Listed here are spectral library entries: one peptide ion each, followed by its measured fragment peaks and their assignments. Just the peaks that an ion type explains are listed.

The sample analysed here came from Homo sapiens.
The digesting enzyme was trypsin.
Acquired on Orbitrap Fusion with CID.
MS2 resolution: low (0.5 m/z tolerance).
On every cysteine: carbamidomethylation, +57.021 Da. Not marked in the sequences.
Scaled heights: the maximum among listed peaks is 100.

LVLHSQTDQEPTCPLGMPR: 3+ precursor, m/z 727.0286
272.2 12 y2
415.8 7 y7++
460.2 17 y4
505.9 21 y9-H2O++
512.0 7 b9++
515.0 100 y9++
567.5 16 b10-H2O++
576.5 44 b10++
579.4 7 y10++
666.5 7 b12-H2O++
670.3 52 y6
671.4 18 y6 13C
675.5 10 b12++
746.5 23 b13-H2O++
755.5 26 b13++
830.4 13 y7
831.3 6 y7 13C
851.6 13 b15-H2O++
860.6 13 b15++
880.1 6 b16-H2O++
889.2 12 b16++
894.5 10 b8
931.4 6 y8
954.7 51 b17++
1010.5 10 y9-H2O
1022.5 10 b9
1023.4 6 b9 13C
1028.5 54 y9
1029.4 30 y9 13C
1151.6 68 b10
1152.5 39 b10 13C
Assignment confidence: confident, 99%